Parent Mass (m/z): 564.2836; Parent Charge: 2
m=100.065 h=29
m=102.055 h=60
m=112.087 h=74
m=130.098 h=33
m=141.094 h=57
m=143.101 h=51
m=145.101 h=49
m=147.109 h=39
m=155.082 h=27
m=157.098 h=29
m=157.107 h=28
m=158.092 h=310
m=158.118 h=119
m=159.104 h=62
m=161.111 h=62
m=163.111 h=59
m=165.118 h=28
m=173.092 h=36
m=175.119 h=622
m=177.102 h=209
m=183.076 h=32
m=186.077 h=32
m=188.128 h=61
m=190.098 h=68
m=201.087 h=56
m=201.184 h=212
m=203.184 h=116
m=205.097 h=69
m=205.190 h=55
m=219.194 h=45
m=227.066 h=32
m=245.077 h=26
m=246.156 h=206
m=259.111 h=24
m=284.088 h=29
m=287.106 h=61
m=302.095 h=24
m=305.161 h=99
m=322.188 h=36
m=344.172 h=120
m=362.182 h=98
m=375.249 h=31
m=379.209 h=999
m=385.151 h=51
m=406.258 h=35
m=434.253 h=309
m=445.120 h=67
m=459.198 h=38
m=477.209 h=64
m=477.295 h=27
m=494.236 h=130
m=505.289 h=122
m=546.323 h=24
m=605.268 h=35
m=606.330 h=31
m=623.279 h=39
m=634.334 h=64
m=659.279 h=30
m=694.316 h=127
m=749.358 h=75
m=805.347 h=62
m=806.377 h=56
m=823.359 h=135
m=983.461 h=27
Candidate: (itraq8)-EAEDGFR - 99%
Chemical formula: C41[13C]7H74N13[15N]O17; Explained intensity: 65%; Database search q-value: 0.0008; Residues whose order the peaks leave open: none
Matched peaks: immonium E at 102.06, immonium R-NH3 at 112.09, y1-H2O at 157.11, y1-NH3 at 158.09, int. AE-CO at 173.09, y1 at 175.12, int. GF-CO at 177.10, int. AE-H2O at 183.08, int. AE at 201.09, int. GF at 205.10, int. ED-H2O at 227.07, int. ED at 245.08, int. EDG-H2O at 284.09, int. EDG at 302.10, y2-NH3 at 305.16, y2 at 322.19, y3-NH3 at 362.18, y3 at 379.21, a1 at 406.26, b1 at 434.25, y4-NH3 at 477.21, a2 at 477.30, y4 at 494.24, b2 at 505.29, y5-H2O at 605.27, y5 at 623.28, b3 at 634.33, y6 at 694.32, b4 at 749.36, b5 at 806.38

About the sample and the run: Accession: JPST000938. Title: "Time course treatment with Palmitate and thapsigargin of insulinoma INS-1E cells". The sample was taken from Rattus rattus. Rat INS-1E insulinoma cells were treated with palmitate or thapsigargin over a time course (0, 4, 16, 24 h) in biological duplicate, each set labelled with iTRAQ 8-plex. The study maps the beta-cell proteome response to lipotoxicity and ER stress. Conditions of this sample: material: INS-1E insulinoma cells; strain: INS-1E. Cleaved with trypsin. The peptide ions were fragmented by HCD; the mass spectrometer was LTQ Orbitrap Velos.